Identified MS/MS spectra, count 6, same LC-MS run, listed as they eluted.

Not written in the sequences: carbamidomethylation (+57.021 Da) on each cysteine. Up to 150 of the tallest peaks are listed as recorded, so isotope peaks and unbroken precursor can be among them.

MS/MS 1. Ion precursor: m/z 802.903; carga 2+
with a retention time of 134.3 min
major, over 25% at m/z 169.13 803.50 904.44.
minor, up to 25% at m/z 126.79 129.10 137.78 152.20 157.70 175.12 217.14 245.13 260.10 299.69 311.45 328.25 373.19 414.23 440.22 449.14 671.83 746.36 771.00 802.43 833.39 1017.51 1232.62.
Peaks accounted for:
  746.36 y7
  833.39 y8 +S
  904.44 y9 +A
  1017.51 y10 +I
  1232.62 y12 +SQ
  245.13 b2 +LM
  373.19 b3 +Q
  129.10 y1-H2O
  671.83 y13-H2O(2+)
  217.14 a2
  260.10 internal-MQ
Top hit: LMQSQIASGLNEEGK 0.90

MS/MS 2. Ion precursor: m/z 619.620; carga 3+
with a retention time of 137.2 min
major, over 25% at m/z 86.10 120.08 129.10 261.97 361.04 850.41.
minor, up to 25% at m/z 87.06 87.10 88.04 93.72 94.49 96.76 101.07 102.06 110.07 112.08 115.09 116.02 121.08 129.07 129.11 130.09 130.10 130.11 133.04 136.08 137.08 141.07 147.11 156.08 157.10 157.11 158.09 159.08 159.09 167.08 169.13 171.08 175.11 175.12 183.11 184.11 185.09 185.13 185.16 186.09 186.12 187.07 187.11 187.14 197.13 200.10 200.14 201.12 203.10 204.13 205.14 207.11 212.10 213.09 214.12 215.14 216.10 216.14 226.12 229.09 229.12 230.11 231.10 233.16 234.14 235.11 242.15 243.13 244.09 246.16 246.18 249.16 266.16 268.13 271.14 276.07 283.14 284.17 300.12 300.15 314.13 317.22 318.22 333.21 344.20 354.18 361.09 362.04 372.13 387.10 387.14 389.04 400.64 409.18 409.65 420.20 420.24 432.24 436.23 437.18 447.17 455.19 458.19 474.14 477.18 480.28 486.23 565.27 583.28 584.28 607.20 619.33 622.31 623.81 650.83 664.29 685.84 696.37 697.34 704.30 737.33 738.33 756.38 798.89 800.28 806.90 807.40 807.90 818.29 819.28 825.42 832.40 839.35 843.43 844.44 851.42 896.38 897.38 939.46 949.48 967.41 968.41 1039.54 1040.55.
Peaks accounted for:
  147.11 y1 +K
  284.17 y2 +H
  200.10 y3(2+) +D
  486.23 y4 +S
  583.28 y5 +P
  696.37 y6 +L
  843.43 y7 +F
  203.10 b2 +TT
  447.17 b4 +ED
  607.20 b5 +C
  818.29 b7 +PN
  129.10 y1-H2O
  130.09 y1-NH3
  266.16 y2-H2O
  235.11 y4-NH3(2+)
  565.27 y5-H2O
  283.14 y5-H2O(2+)
  825.42 y7-H2O
  697.34 y12-NH3(2+)
  185.09 b2-H2O
  314.13 b3-H2O
  800.28 b7-H2O
  175.11 a2
  300.12 internal-PSD
  344.20 internal-PVF
  372.13 internal-CPN
  437.18 internal-PSDH
  86.10 L/I immonium
  87.06 N immonium
  88.04 D immonium
  102.06 E immonium
  110.07 H immonium
  120.08 F immonium
  133.04 C(cam) immonium
  87.10 L/I immonium isotope
  121.08 F immonium isotope
  584.28 y5 isotope
  844.44 y7 isotope
Top hit: TTEDCPNPVFLPSDHK 0.99

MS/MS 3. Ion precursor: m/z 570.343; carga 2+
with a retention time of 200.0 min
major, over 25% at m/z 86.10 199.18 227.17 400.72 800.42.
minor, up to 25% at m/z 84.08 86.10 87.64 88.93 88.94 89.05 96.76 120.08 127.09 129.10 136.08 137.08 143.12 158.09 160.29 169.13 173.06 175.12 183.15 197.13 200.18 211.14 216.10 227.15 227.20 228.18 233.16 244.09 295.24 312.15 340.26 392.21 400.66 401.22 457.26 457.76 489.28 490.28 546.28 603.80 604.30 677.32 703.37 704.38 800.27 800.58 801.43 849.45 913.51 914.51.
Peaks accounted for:
  175.12 y1 +R
  489.28 y4 +TNV
  604.30 y5 +D
  703.37 y6 +V
  800.42 y7 +P
  400.72 y7(2+)
  913.51 y8 +L
  457.26 y8(2+)
  227.17 b2 +LI
  340.26 b3 +L
  158.09 y1-NH3
  199.18 a2
  169.13 internal-PV-CO
  183.15 internal-LP-CO
  197.13 internal-PV
  211.14 internal-LP
  216.10 internal-TN
  312.15 internal-PVD
  86.10 L/I immonium
  200.18 a2 isotope
  228.18 b2 isotope
  401.22 y7(2+) isotope
  457.76 y8(2+) isotope
  490.28 y4 isotope
  704.38 y6 isotope
  801.43 y7 isotope
  914.51 y8 isotope
Top hit: LILPVDTNVR 0.99

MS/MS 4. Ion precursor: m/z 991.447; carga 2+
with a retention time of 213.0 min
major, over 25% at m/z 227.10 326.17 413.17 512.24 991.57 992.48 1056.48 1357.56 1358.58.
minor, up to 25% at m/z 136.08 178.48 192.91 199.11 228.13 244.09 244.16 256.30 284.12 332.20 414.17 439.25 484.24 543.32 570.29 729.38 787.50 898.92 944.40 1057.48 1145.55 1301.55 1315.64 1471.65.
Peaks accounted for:
  244.16 y2 +PK
  543.32 y5 +LDA
  729.38 y7 +AD
  1056.48 y10 +PDD
  1357.56 y13 +GDE
  284.12 b3 +DAP
  413.17 b4 +E
  512.24 b5 +V
  484.24 a5
  199.11 internal-PE-CO
  227.10 internal-PE
  326.17 internal-PEV
  439.25 internal-PEVL
  414.17 b4 isotope
  1057.48 y10 isotope
Top hit: DAPEVLGDEPDDADLDAPK 0.90

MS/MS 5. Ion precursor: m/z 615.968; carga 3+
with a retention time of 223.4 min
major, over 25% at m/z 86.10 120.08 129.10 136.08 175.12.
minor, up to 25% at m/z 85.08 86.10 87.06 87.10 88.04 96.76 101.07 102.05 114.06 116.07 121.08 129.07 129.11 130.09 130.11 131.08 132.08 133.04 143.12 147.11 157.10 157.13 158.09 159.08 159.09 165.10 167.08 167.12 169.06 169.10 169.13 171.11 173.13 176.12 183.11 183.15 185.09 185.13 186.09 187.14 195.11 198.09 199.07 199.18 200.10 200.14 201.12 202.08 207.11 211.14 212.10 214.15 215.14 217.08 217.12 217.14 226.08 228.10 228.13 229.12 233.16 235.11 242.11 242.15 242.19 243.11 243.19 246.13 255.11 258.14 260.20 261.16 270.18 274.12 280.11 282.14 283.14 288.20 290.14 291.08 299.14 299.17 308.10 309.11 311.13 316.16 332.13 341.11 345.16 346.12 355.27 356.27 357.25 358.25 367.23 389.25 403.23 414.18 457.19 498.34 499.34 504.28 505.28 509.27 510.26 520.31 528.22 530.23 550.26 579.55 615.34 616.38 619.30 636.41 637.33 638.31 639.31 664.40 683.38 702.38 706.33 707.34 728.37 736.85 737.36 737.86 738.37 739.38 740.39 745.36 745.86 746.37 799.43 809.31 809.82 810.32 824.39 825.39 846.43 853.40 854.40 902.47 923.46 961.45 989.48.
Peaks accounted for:
  147.11 y1 +K
  260.20 y2 +L
  357.25 y3 +P
  520.31 y4 +Y
  683.38 y5 +Y
  846.43 y6 +Y
  961.45 y7 +D
  186.09 b2 +GQ
  346.12 b3 +C
  530.23 b5 +IA
  129.10 y1-H2O
  130.09 y1-NH3
  169.06 b2-NH3
  158.09 a2
  299.17 internal-AIN
  345.16 internal-CIA
  86.10 L/I immonium
  87.06 N immonium
  88.04 D immonium
  101.07 Q immonium
  133.04 C(cam) immonium
  136.08 Y immonium
  87.10 L/I immonium isotope
  130.11 y1-H2O isotope
  358.25 y3 isotope
Top hit: GQCIAINQDYYYPLK 0.99
Probable co-eluting peptide: LKIPPSINQFSDTLDR (3+), giving y1 175.12, b2 242.19, y2 290.14, b3 355.27, y3 403.23, y4 504.28, y5 619.30, b6 636.41, y6 706.33, y7 853.40

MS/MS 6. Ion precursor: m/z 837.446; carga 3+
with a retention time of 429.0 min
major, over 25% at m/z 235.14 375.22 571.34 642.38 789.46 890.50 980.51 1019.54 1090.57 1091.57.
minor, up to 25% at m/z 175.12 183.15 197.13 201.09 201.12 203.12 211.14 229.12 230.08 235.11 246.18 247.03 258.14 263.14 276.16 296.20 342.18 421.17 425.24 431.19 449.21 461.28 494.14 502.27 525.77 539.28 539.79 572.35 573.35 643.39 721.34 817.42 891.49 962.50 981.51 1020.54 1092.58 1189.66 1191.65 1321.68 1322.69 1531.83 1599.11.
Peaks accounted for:
  276.16 y2 +EK
  375.22 y3 +V
  571.34 y5 +PV
  642.38 y6 +A
  789.46 y7 +F
  890.50 y8 +T
  1019.54 y9 +E
  1090.57 y10 +A
  1189.66 y11 +V
  263.14 b2 +VY
  449.21 b4 +GE
  980.51 b9
  1321.68 b12 +PLM
  258.14 y2-H2O
  431.19 b4-H2O
  962.50 b9-H2O
  235.14 a2
  183.15 internal-PL-CO
  197.13 internal-PV
  201.09 internal-EA
  201.12 internal-SI
  211.14 internal-PL
  229.12 internal-VE
  296.20 internal-PVV
  342.18 internal-PLM
  421.17 internal-YGEA
  425.24 internal-PVVE
  461.28 internal-SILF
  572.35 y5 isotope
  643.39 y6 isotope
  981.51 b9 isotope
  1020.54 y9 isotope
  1091.57 y10 isotope
  1092.58 y10 2nd isotope
  1322.69 b12 isotope
Top hit: VYGEASILFPLMVAETFAPVVEK 0.99

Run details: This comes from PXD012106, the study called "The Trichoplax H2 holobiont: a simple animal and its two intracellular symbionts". The biological material was derived from Trichoplax sp. H2. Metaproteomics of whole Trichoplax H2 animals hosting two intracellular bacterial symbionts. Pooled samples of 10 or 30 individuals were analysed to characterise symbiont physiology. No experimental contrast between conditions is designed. The proteins were cleaved with trypsin. Fragmentation: HCD; instrument: Q Exactive.